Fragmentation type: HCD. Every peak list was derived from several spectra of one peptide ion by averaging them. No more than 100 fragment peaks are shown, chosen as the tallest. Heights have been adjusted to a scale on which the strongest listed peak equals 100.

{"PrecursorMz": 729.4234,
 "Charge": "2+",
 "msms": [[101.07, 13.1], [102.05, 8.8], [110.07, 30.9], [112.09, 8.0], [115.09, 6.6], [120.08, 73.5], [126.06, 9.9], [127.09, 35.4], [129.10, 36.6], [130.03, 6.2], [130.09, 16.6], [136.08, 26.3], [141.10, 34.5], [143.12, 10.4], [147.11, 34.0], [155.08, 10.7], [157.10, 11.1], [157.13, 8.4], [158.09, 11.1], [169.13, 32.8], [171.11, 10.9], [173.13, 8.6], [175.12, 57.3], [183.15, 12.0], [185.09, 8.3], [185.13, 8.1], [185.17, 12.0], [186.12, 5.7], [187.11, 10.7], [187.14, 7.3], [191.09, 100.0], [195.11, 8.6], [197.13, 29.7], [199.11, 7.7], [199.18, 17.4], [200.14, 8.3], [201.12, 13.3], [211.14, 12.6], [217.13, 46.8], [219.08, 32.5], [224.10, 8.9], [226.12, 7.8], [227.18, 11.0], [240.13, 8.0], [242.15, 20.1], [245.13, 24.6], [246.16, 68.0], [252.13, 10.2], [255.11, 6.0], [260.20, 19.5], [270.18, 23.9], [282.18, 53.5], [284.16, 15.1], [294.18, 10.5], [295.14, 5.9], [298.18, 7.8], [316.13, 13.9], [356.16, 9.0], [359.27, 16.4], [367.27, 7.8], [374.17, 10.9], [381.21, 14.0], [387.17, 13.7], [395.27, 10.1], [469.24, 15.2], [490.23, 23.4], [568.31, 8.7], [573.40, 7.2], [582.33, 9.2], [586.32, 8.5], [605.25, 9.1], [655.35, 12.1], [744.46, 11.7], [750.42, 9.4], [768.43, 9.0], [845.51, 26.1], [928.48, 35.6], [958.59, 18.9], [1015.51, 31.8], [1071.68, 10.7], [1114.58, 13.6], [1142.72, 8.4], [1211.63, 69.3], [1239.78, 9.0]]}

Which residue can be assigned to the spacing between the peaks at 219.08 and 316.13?
The gap amounts to 97.05; the matching residue is proline (P) at residue mass 97.05.

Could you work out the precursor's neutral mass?
1456.832 Da, found by subtracting 1.00728 from the m/z and multiplying the difference by 2.

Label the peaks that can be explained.
a2 at 191.09, int PAL at 282.18, y1-18 at 129.10, y1 at 147.11, b2 at 219.08, y8 at 845.51, y2 at 260.20, y9 at 958.59, y1-17 at 130.09, y3 at 359.27, b3 at 316.13, b4 at 387.17, y7 at 744.46, int TGNT at 374.17, b2-64 at 155.08, y10 at 1071.68, b3-64 at 252.13, int PALL at 395.27, y12 at 1239.78, y11 at 1142.72, int APA at 240.13, y5 at 573.40

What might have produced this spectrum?
M(ox)APALLTGNTIVIK [99%]

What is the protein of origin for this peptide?
Lactaldehyde dehydrogenase (aldA, P25553), residues 163 to 176.

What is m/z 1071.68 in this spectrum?
m/z 1071.68 is assigned as y10, that is, the last 10 residues (LLTGNTIVIK), charge 1+.

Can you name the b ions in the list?
b2, b3 and b4.